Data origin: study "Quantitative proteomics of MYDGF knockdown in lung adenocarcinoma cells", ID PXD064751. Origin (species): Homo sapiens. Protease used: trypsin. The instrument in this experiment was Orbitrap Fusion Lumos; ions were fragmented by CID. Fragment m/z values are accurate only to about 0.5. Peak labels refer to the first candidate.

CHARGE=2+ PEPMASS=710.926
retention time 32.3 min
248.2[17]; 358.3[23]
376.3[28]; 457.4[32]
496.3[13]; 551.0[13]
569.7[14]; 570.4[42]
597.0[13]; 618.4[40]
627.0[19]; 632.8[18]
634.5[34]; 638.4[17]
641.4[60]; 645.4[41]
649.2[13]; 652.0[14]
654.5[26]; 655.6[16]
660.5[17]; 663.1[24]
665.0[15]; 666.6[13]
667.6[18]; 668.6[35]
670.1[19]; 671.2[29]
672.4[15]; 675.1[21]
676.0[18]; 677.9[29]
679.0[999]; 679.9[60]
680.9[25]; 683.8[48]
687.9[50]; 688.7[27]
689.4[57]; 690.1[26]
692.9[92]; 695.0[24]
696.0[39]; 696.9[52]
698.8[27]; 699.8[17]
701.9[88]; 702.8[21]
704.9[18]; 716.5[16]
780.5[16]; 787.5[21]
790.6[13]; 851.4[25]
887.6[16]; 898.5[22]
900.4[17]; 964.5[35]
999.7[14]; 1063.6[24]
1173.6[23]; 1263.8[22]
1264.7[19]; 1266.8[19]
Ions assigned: 376.3 = y1 +K[TMT6plex], 851.4 = y5, 964.5 = y6 +L, 1063.6 = y7 +V, 457.4 = b2 +[TMT6plex]-QV, 570.4 = b3 +L, 641.4 = b4 +A, 898.5 = b6 +AW, 701.9 = parent-H2O 2+
Peptide call: [TMT6plex]-QVLAAWM[Oxidation]K[TMT6plex]
Estimated confidence: probable, 90%
Matched intensity: 13%; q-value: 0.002; Protein match: 5'-nucleotidase domain-containing protein 2 (NT5DC2, Q9H857); Residues: 421-428